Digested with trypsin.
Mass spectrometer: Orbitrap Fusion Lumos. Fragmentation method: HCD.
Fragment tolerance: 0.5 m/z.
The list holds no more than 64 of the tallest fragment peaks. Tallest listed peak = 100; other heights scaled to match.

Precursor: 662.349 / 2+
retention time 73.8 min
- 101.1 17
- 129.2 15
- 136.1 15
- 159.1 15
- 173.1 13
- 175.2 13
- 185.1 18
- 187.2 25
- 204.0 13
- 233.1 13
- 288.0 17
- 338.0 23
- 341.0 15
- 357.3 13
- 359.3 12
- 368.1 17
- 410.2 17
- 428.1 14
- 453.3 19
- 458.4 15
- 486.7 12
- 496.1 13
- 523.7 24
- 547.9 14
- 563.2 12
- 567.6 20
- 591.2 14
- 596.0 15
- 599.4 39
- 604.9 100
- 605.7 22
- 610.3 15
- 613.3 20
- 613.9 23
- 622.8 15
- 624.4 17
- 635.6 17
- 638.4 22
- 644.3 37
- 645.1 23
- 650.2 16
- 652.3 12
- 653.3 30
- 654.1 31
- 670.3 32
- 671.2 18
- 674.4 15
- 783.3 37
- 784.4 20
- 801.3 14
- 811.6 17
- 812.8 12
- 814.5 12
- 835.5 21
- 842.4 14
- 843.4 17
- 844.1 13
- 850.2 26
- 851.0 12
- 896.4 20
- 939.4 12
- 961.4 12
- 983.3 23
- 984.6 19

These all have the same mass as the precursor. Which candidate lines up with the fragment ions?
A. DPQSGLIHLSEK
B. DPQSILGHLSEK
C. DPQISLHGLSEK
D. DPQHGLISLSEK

Choose B, DPQSILGHLSEK.

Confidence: 99%
Interpreted peaks: 613.3 = y5, 670.3 = y6, 783.3 = y7, 896.4 = y8, 983.3 = y9, 604.9 = y11 2+, 341.0 = b3, 428.1 = b4, 961.4 = b9, 652.3 = y6-H2O, 410.2 = b4-H2O, 185.1 = a2, 653.3 = precursor-H2O 2+, 784.4 = y7 13C